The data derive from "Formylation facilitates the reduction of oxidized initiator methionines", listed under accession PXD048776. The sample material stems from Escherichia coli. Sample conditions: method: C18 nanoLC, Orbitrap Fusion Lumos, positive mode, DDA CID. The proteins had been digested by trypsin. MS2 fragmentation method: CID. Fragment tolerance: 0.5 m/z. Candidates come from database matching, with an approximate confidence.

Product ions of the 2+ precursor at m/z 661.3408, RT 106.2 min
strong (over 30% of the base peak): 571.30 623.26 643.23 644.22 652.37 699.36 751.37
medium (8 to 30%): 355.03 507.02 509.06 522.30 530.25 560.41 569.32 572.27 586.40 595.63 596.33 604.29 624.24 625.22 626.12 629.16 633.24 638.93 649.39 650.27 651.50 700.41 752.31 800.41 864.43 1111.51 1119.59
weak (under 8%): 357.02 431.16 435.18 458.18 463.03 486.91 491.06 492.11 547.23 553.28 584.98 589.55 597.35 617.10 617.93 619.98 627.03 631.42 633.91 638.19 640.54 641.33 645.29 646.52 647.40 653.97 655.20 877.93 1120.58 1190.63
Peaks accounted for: b4 458.18, y5 522.30, b5-H2O 553.28, b5 571.30, b5 13C 572.27, y6 623.26, y6 13C 624.24, p-H2O²⁺ 652.37, b7 699.36, b7 13C 700.41, y8 751.37, y8 13C 752.31, b8 800.41, y9 864.43, b11 1119.59, b11 13C 1120.58
Likeliest peptide: IWSALGATDGFAL 0.50; or IWSAIGATDGFAL 0.50
The sequence fits with Ile and with Leu.